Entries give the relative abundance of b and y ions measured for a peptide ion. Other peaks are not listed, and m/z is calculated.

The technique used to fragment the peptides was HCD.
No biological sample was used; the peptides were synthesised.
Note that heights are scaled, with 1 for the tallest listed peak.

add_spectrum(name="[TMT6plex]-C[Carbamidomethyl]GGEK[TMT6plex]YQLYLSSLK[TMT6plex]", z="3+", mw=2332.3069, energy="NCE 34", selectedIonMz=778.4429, peak_list={376.2757: (0.810, "y1"), 390.2009: (0.210, "b1"), 447.2223: (0.070, "b2"), 489.3598: (0.280, "y2"), 495.7758: (0.200, "b5++"), 504.2438: (0.070, "b3"), 576.3918: (0.370, "y3"), 577.3074: (0.250, "b6++"), 633.2864: (0.150, "b4"), 641.3367: (1.000, "b7++"), 663.4238: (0.890, "y4"), 672.3923: (0.050, "y9++"), 697.8788: (0.690, "b8++"), 776.5079: (0.520, "y5"), 835.9525: (0.310, "b10++"), 851.0212: (0.090, "y10++"), 879.4684: (0.100, "b11++"), 922.9845: (0.050, "b12++"), 939.5712: (0.410, "y6"), 1052.6553: (0.150, "y7"), 1180.7139: (0.060, "y8"), 1281.6661: (0.060, "b7")})

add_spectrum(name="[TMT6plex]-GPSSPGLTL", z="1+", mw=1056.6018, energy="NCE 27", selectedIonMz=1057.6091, peak_list={287.1917: (0.090, "b1"), 384.2444: (0.020, "b2"), 471.2765: (0.170, "b3"), 500.3079: (0.150, "y5"), 558.3085: (1.000, "b4"), 587.3399: (0.030, "y6"), 712.3827: (0.100, "b6"), 771.4247: (0.150, "y8"), 825.4668: (0.430, "b7"), 926.5145: (0.310, "b8")})

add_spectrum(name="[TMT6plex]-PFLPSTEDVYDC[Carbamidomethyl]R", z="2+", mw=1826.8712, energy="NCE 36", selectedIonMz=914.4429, peak_list={175.1190: (0.070, "y1"), 327.2230: (0.010, "b1"), 335.1496: (1.000, "y2"), 450.1765: (0.030, "y3"), 474.2914: (0.440, "b2"), 587.3754: (0.340, "b3"), 613.2399: (0.020, "y4"), 712.3083: (0.170, "y5"), 771.4603: (0.020, "b5"), 827.3352: (0.030, "y6"), 1001.5505: (0.010, "b7"), 1116.5775: (0.070, "b8"), 1144.4575: (0.010, "y9"), 1215.6459: (0.010, "b9"), 1241.5103: (0.120, "y10"), 1354.5944: (0.010, "y11"), 1493.7361: (0.010, "b11")})

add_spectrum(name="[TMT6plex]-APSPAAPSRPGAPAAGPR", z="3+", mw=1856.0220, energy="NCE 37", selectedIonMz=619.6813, peak_list={175.1190: (0.084, "y1"), 272.1717: (0.021, "y2"), 284.6637: (0.021, "y6++"), 301.2073: (0.589, "b1"), 329.1932: (0.032, "y3"), 397.2194: (0.053, "y9++"), 398.2601: (0.021, "b2"), 400.2303: (0.021, "y4"), 471.2674: (0.011, "y5"), 475.2700: (0.021, "y10++"), 485.2921: (0.158, "b3"), 532.8062: (0.200, "b9++"), 567.3123: (0.095, "y12++"), 568.3202: (0.116, "y6"), 602.8309: (0.053, "y13++"), 638.3495: (0.032, "y14++"), 639.3573: (0.032, "y7"), 645.3618: (0.074, "b12++"), 653.3820: (0.200, "b5"), 686.8759: (0.147, "y15++"), 724.4191: (0.295, "b6"), 729.4067: (0.105, "b14++"), 730.3918: (0.084, "y16++"), 764.9253: (0.126, "b15++"), 778.9182: (1.000, "y17++"), 793.4315: (0.779, "y9"), 841.9624: (0.074, "b17++"), 908.5039: (0.021, "b8"), 1133.6174: (0.011, "y12")})